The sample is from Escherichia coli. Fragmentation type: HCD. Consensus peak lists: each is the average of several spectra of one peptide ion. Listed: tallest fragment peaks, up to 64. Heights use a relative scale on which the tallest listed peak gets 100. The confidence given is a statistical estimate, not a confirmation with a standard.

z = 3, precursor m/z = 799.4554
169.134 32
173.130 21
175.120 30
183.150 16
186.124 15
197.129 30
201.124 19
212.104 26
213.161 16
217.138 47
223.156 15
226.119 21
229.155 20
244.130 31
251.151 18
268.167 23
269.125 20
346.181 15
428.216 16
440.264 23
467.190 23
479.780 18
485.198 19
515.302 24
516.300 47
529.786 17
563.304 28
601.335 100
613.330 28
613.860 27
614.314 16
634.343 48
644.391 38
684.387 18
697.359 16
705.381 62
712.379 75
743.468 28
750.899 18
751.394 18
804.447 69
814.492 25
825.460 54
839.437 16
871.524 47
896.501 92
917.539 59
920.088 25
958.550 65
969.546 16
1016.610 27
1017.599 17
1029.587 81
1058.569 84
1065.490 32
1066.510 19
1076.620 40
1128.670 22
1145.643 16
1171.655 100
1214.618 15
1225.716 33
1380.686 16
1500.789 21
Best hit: MLTLLNRTDIPVASGAVKPLMR
Confidence in the match: 0.99
Molecular formula: C105H186N30O29S2
Monoisotopic mass: 2395.3443 Da
Matched intensity: 45%
Bond coverage: 14 of 21
Marked peaks:
169.134	PV-28 internal
175.120	y1
197.129	PV internal
217.138	a2
268.167	PVA internal
346.181	b3
479.780	y9(2+)
515.302	y10(2+)
516.300	y4
529.786	b9(2+)
644.391	y5
684.387	b12(2+)
743.468	y6
814.492	y7
825.460	b7-17
871.524	y8
958.550	y9
969.546	y18(2+)
1017.599	y19-17(2+)
1029.587	y10
1058.569	b9
1076.620	y20(2+)
1128.670	y11
1171.655	b10
1225.716	y12